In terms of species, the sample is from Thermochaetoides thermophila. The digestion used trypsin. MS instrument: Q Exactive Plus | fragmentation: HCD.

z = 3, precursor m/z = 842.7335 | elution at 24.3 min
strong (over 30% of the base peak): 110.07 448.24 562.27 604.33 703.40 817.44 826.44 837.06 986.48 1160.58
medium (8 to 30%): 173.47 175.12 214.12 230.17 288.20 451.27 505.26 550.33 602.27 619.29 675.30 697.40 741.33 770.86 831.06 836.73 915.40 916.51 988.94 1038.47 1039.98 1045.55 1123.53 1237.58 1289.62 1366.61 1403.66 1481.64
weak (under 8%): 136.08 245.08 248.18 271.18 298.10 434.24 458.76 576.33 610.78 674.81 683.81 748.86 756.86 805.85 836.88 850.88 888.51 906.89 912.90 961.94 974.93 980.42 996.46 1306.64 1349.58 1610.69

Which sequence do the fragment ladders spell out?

Precursor m/z 842.7335, charge 3+, neutral mass 2525.179 Da.

y ladder from the C-terminus, baseline water + proton = 19.018:
y1 175.12: +156.10 = R
y2 288.20: +113.08 = L/I
y3 451.27: +163.07 = Y
y4 550.33: +99.06 = V
y5 697.40: +147.07 = F
y6 826.44: +129.04 = E
y7 986.48: +160.04 = C(+57.02)
y8 1123.53: +137.05 = H
y9 1237.58: +114.05 = N
y10 1366.61: +129.03 = E
y11 1481.64: +115.03 = D
y12 1610.69: +129.05 = E
Gap from the last y ion to MH+: 915.50 = unidentified residues

b series, N-terminal end first, starting from the mass of a proton (1.007):
b ion 448.24: +447.23 = possibly A + M(+15.99), or M + S, after taking off the terminal +229.16 (order not shown)
b ion 505.26: +57.02 = G
b ion 604.33: +99.07 = V
b ion 703.40: +99.07 = V
b ion 817.44: +114.04 = N
b ion 916.51: +99.07 = V
b ion 1045.55: +129.04 = E
b ion 1160.58: +115.03 = D
b ion 1289.62: +129.04 = E
b ion 1403.66: +114.04 = N

These singly charged ions give only part of the sequence: [gap 447.23]GVVNVEDENHC[+57.0215]EFVYLR. Read L as L or I.

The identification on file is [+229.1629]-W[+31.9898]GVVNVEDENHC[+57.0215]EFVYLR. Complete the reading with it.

The gap of 447.23 is [+229.1629]-W[+31.9898], calculated 447.232.
Whole peptide: calculated 2525.185 Da, measured 2525.179.

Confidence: 0.90
Labelled peaks:
110.07 → immonium H
136.08 → immonium Y
175.12 → y1
214.12 → internal VN
230.17 → tag ion
245.08 → internal ED
271.18 → y2-NH3
288.20 → y2
298.10 → internal HC[+57.0215]
434.24 → y3-NH3
448.24 → b1
451.27 → y3
505.26 → b2
550.33 → y4
562.27 → y8++
576.33 → a3
604.33 → b3
610.78 → y9-NH3++
619.29 → y9++
674.81 → y10-H2O++
675.30 → y10-NH3++
683.81 → y10++
697.40 → y5
703.40 → b4
741.33 → y11++
770.86 → b11++
805.85 → y12++
817.44 → b5
826.44 → y6
836.73 → parent-H2O+++
837.06 → parent-NH3+++
850.88 → b12++
888.51 → a6
906.89 → b13-NH3++
915.40 → b13++
916.51 → b6
961.94 → y15++
980.42 → b14-NH3++
986.48 → y7
988.94 → b14++
1038.47 → b15++
1039.98 → y17++
1045.55 → b7
1123.53 → y8
1160.58 → b8
1237.58 → y9
1289.62 → b9
1349.58 → y10-NH3
1366.61 → y10
1403.66 → b10
1481.64 → y11
1610.69 → y12